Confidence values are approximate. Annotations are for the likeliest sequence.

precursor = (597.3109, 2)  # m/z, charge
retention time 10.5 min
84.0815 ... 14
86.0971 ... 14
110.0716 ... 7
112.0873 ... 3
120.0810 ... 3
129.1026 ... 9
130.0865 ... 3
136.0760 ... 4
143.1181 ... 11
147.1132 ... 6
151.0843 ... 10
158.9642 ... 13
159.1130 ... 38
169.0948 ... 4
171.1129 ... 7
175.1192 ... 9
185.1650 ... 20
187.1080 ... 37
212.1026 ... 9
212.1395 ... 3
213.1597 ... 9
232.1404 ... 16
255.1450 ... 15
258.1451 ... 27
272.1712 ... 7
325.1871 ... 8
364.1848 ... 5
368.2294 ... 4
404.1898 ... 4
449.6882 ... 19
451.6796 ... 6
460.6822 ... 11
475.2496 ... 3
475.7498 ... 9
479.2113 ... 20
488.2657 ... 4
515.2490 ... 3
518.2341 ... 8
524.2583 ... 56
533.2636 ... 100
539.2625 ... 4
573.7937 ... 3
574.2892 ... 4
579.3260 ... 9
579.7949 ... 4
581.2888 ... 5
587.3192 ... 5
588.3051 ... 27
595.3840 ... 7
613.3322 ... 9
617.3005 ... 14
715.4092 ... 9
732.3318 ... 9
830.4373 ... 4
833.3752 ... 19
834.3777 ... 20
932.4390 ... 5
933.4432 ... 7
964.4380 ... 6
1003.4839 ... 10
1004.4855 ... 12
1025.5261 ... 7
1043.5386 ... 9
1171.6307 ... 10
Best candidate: no confident match

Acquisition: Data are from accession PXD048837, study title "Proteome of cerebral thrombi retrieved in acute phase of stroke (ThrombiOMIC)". Sample origin: Homo sapiens. The sample: material: cerebral thrombus; clinical group: acute ischemic stroke with large vessel occlusion; treatment: mechanical thrombectomy; extract: gel portion 130-40 kDa, in-gel tryptic digest. enzyme=trypsin. Tandem mass spectra were obtained on Q Exactive by means of HCD fragmentation.